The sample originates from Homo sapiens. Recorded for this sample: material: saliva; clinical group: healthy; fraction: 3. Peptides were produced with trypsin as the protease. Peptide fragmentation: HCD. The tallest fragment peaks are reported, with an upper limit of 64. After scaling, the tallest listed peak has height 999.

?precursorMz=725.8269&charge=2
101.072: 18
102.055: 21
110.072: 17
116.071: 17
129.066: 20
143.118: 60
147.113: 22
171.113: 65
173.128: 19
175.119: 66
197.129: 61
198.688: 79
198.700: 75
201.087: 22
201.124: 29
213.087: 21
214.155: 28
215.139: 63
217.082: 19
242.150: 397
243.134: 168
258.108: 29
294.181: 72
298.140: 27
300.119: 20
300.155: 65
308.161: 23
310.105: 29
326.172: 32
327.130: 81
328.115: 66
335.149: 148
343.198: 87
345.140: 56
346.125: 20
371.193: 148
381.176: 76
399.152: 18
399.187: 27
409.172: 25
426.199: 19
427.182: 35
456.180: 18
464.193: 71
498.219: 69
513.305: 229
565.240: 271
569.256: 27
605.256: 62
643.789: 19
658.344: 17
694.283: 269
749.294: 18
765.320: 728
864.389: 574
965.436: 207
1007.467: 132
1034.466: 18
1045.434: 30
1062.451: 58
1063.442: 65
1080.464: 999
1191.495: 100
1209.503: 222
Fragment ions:
- y1 +R, 175.119
- y2 +C[Carbamidomethyl], 335.149
- y3 +E, 464.193
- y4 +T, 565.240
- y5 +E, 694.283
- y6 +A, 765.320
- y7 +V, 864.389
- y8 +T, 965.436
- y9 +N[Deamidated], 1080.464
- y10 +E, 1209.503
- y10++, 605.256
- b2 +AG, 129.066
- b3 +L, 242.150
- b4 +E, 371.193
- y9-H2O, 1062.451
- y9-NH3, 1063.442
- y10-H2O, 1191.495
- b6-H2O, 569.256
- a2, 101.072
- a3, 214.155
- a4, 343.198
- internal GL-CO, 143.118
- internal GL, 171.113
- internal TV-CO, 173.128
- internal AE, 201.087
- internal TV, 201.124
- internal LE-CO, 215.139
- internal N[Deamidated]T, 217.082
- internal LE, 243.134
- internal GLE, 300.155
- internal EN[Deamidated]T-H2O, 328.115
- internal EN[Deamidated]T, 346.125
- immonium E, 102.055
Best match: AGLEN[Deamidated]TVAETEC[Carbamidomethyl]R
Chance of being right: 99%
Theoretical neutral mass: 1449.6406 Da | Share of listed intensity explained: 79% | Backbone bonds with an ion: 11 of 12 | Species: Homo sapiens | Measured neutral mass: 1449.639 Da